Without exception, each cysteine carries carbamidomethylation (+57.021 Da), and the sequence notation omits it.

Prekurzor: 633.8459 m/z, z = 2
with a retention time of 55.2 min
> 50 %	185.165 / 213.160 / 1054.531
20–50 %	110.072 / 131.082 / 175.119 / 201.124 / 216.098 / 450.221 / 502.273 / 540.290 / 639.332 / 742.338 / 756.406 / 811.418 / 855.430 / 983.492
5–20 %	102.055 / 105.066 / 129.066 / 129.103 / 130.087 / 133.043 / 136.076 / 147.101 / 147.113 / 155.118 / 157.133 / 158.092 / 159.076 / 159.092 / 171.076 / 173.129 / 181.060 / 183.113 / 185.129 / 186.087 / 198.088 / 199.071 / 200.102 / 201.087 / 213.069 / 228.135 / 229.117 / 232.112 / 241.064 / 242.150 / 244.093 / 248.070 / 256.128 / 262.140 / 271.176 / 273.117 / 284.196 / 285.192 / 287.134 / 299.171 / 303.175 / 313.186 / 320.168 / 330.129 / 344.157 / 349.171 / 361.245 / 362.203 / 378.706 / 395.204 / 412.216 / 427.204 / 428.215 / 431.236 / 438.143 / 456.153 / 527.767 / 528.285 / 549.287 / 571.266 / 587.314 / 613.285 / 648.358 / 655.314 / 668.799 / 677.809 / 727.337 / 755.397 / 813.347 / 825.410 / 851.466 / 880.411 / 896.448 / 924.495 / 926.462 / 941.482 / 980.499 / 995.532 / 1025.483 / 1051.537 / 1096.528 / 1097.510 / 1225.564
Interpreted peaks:
- 175.119: y1 +R
- 427.204: y3 +HD
- 540.290: y4 +L
- 655.314: y5 +D
- 742.338: y6 +S
- 855.430: y7 +L
- 428.215: y7²⁺
- 926.462: y8 +A
- 983.492: y9 +G
- 1054.531: y10 +A
- 527.767: y10²⁺
- 213.160: b2 +VL
- 284.196: b3 +A
- 158.092: y1-NH3
- 273.117: y2-NH3
- 185.165: a2
- 200.102: int AGA
- 242.150: int LAG
- 313.186: int LAGA
- 110.072: H immonium
Top hit: VLAGALSDLHDR (confident)
PTMs: none | Molecular formula: C54H91N17O18 | Explained intensity: 35% | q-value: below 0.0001 | Species: Chlamydomonas reinhardtii | Residues the ladder does not order: V1-L2, H10-D11

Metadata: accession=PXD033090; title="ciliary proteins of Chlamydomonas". The material is from Chlamydomonas reinhardtii. Cleavage enzyme: trypsin. The measurements used Q Exactive HF as the mass spectrometer and HCD for fragmentation.